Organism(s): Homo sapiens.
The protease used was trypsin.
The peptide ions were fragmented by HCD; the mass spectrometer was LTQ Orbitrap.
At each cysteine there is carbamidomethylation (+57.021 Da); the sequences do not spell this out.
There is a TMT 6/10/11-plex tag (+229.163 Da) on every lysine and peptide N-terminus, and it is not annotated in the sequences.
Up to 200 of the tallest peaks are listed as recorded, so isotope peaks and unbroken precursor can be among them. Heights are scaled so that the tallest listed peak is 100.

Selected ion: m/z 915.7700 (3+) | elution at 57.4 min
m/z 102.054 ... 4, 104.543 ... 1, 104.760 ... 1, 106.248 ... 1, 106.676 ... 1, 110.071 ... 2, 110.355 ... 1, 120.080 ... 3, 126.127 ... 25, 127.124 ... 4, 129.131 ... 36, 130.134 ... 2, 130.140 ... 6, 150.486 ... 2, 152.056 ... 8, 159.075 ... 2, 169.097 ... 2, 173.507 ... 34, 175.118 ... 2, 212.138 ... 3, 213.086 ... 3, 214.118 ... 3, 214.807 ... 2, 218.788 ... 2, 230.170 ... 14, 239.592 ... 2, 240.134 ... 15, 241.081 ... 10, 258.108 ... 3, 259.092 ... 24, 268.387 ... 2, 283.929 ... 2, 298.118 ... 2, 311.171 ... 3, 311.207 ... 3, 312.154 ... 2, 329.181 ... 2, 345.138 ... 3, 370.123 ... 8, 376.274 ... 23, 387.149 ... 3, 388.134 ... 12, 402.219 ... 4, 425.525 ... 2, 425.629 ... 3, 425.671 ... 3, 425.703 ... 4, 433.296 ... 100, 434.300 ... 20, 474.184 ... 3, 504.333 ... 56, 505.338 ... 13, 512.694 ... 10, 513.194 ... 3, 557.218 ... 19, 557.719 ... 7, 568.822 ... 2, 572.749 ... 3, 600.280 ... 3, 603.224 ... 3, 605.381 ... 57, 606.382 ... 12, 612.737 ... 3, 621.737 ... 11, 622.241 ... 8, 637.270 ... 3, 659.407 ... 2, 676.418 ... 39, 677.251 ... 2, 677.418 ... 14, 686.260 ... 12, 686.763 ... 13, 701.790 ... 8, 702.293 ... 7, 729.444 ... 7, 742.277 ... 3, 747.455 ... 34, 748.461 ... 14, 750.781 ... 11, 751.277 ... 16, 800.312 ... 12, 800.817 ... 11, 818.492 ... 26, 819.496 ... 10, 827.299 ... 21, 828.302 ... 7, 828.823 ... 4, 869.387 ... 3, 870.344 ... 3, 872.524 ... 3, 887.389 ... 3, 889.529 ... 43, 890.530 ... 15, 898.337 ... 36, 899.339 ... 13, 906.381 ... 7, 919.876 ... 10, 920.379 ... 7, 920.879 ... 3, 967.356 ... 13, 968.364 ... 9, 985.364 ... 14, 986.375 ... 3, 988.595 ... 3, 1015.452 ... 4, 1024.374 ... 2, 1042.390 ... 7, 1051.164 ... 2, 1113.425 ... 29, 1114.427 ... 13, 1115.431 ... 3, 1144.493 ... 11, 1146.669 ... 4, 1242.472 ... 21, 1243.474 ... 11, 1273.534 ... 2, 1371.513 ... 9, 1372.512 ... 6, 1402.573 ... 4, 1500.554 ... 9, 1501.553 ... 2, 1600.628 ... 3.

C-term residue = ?
Residue: lysine (K).

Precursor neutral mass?
By the relation M = (m/z − 1.00728) × 3, M is 2744.288 Da.

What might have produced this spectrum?
1. GDS(ph)EEASGAEEEVGTVAAAATAGK, high

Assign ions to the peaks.
376.274  y1 +K
433.296  y2 +G
504.333  y3 +A
605.381  y4 +T
676.418  y5 +A
747.455  y6 +A
818.492  y7 +A
889.529  y8 +A
988.595  y9 +V
1146.669  y11 +GT
402.219  b2 +GD
827.299  b5 +S(ph)EE
898.337  b6 +A
985.364  b7 +S
1042.390  b8 +G
1113.425  b9 +A
1242.472  b10 +E
1371.513  b11 +E
1500.554  b12 +E
729.444  y6-18
600.280  b4-98
887.389  b7-98
967.356  b7-18
1024.374  b8-18
1015.452  b9-98
1144.493  b10-98
1273.534  b11-98
1402.573  b12-98
870.344  a6
159.075  int(AS)
214.118  int(AAA)
241.081  int(EE-18)
258.108  int(GAE)
259.092  int(EE)
329.181  int(GTVA)
345.138  int(EASG)
370.123  int(EEE-18)
387.149  int(GAEE)
388.134  int(EEE)
102.054  immonium E
230.170  whole tag
126.127  reporter
127.124  reporter
129.131  reporter
130.134  reporter
130.140  reporter
434.300  y2 13C
505.338  y3 13C
606.382  y4 13C
677.418  y5 13C
748.461  y6 13C
819.496  y7 13C
828.302  b5 13C
890.530  y8 13C
899.339  b6 13C
968.364  b7-18 13C
986.375  b7 13C
1114.427  b9 13C
1115.431  b9 13C2
1243.474  b10 13C
1372.512  b11 13C
1501.553  b12 13C